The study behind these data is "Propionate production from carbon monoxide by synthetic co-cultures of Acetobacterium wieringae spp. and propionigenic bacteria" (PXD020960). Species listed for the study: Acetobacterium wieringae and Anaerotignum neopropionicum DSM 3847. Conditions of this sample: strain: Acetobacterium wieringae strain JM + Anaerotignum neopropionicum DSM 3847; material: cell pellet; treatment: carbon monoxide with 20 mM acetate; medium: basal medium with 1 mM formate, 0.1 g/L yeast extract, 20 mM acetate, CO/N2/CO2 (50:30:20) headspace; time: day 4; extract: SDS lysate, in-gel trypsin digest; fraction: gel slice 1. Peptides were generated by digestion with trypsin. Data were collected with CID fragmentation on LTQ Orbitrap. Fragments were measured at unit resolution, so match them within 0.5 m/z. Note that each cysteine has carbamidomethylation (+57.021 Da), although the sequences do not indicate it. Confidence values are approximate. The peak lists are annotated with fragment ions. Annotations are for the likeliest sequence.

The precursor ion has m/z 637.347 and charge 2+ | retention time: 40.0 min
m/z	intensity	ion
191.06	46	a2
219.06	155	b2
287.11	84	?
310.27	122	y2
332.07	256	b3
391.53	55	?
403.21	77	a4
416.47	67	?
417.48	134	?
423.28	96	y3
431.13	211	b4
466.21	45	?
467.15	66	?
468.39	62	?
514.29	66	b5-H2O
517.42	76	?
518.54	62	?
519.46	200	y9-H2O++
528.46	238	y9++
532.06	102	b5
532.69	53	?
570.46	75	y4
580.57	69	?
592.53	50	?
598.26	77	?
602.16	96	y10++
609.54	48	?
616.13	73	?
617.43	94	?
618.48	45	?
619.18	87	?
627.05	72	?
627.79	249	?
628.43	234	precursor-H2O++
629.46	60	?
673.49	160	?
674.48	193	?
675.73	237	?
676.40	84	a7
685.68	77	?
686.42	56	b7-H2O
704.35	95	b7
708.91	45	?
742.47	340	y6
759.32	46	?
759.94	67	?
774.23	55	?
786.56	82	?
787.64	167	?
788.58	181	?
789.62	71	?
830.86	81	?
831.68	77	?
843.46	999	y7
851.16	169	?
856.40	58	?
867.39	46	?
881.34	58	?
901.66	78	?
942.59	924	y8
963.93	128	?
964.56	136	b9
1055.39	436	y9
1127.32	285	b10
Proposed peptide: AFIVTDGFLYK - secure, 99%
Elemental formula: C63H92N12O16 | Intensity explained: 59% | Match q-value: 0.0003 | Protein match: Aldehyde-alcohol dehydrogenase (adhE, A0A136WFY6) | Location: 499-509 | Protein's organism: Anaerotignum neopropionicum | Precursor neutral mass: 1272.679 Da